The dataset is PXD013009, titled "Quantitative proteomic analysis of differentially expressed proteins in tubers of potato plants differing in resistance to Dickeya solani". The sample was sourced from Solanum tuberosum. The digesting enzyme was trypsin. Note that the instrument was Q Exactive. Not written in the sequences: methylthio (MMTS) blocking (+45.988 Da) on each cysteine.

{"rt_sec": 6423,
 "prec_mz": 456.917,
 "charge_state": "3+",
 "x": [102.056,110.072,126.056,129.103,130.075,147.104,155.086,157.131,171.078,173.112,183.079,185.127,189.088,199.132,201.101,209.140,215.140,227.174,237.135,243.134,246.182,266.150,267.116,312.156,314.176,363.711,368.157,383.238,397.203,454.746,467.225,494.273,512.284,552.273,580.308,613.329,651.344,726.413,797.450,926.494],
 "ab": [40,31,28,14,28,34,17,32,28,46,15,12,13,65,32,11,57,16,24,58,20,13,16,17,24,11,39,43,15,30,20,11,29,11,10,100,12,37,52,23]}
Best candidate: ESLLEALTEHVK
ID confidence: 0.99
Mods: none | Share of listed intensity explained: 62% | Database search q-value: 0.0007 | Stretches of unproven order: E1-L4, V11-K12
Ions assigned: 613.329 y5, 243.134 int(LE), 215.140 int(LT), 797.450 y7, 383.238 y3, 102.056 a1, 368.157 int(TEH), 726.413 y6, 110.072 H immonium, 454.746 y8-H2O++, 512.284 y4, 237.135 int(HV), 926.494 y8, 246.182 y2, 467.225 int(TEHV), 312.156 b3-H2O, 227.174 int(LL), 129.103 y1-H2O, 189.088 a2, 185.127 int(AL), 363.711 y6++, 209.140 int(HV-CO), 494.273 y4-H2O